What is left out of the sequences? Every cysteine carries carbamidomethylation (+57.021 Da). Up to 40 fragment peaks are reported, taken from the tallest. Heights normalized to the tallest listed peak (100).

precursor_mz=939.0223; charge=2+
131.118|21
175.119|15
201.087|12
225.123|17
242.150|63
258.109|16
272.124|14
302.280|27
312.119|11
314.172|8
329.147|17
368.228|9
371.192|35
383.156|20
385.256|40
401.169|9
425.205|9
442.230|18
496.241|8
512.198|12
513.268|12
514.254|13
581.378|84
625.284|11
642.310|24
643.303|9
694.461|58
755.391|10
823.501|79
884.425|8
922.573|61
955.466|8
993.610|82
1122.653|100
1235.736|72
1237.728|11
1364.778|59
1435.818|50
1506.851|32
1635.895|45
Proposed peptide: LQEAAELEAVELPVPIR
Confidence: high
Modified residues: none; Mass error: -0.3 ppm; Bond coverage: 13 of 16; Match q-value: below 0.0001; Species: Homo sapiens; Measured neutral mass: 1876.030 Da
Fragment ions: 175.12 is y1; 385.26 is y3; 581.38 is y5; 694.46 is y6; 823.50 is y7; 922.57 is y8; 993.61 is y9; 1122.65 is y10; 1235.74 is y11; 1364.78 is y12; 1435.82 is y13; 1506.85 is y14; 1635.90 is y15; 242.15 is b2; 371.19 is b3; 442.23 is b4; 513.27 is b5; 642.31 is b6; 755.39 is b7; 955.47 is b9; 368.23 is y3-NH3; 225.12 is b2-NH3; 425.21 is b4-NH3; 496.24 is b5-NH3; 625.28 is b6-NH3; 201.09 is internal EA; 258.11 is internal QE; 272.12 is internal EAA; 314.17 is internal AEL; 329.15 is internal QEA; 401.17 is internal EAAE

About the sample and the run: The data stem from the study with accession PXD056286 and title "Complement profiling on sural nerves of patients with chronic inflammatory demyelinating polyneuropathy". The sample analysed here came from Homo sapiens. Recorded for this sample: material: sural nerve. Protease: trypsin. MS/MS on Q Exactive HF, fragmentation by HCD.